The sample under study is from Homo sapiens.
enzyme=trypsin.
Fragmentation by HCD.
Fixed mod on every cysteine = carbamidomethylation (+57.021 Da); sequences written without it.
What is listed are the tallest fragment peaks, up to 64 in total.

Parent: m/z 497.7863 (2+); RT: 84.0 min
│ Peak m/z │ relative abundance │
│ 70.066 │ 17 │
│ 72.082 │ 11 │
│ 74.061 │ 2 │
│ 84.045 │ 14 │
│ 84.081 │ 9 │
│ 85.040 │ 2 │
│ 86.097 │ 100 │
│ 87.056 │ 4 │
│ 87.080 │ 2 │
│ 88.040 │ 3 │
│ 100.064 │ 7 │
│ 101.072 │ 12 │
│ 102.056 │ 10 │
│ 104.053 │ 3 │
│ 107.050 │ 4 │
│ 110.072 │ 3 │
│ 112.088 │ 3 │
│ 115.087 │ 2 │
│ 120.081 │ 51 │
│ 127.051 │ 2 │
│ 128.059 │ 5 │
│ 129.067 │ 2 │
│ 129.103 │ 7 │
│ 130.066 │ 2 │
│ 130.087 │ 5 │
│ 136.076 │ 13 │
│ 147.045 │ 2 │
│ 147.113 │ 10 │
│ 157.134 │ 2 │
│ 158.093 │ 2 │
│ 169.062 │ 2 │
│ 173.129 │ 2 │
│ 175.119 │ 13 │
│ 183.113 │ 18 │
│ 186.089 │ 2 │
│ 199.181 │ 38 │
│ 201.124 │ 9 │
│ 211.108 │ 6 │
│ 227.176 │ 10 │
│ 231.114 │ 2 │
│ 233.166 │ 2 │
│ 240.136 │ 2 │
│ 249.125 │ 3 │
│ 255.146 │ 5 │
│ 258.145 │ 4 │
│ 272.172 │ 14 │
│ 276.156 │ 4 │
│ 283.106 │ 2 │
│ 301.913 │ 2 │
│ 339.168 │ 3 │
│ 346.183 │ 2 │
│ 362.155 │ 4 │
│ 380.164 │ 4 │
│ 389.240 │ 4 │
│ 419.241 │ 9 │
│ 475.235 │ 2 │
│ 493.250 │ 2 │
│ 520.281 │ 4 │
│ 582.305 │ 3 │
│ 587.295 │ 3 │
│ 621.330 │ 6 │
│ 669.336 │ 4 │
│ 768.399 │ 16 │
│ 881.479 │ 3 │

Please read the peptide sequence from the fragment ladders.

For the precursor at m/z 497.7863 in charge state 2+, the neutral mass is 993.558 Da.

y ladder from the C-terminus, baseline water + proton = 19.018:
y1 147.113: +128.095 = K
y2 276.156: +129.043 = E
y3 389.240: +113.084 = L/I
y4 520.281: +131.041 = M
y5 621.330: +101.049 = T
y6 768.399: +147.069 = F
y7 881.479: +113.080 = L/I
From the final y ion to the whole peptide (MH+): 113.09 = L/I

Matched to LLFTMLEK, 993.557 Da calc. Caveat: nothing in these steps tells L from I.

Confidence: 0.99
Annotation:
74.061	immonium T
84.045	immonium E-H2O
84.081	immonium K-NH3
86.097	immonium L/I
102.056	immonium E
104.053	immonium M
120.081	immonium F
129.103	y1-H2O
130.087	y1-NH3
147.113	y1
199.181	a2
227.176	b2
231.114	internal FT-H2O
249.125	internal FT
258.145	y2-H2O
276.156	y2
346.183	internal TML
362.155	internal FTM-H2O
380.164	internal FTM
389.240	y3
493.250	internal LFTM
520.281	y4
621.330	y5
768.399	y6
881.479	y7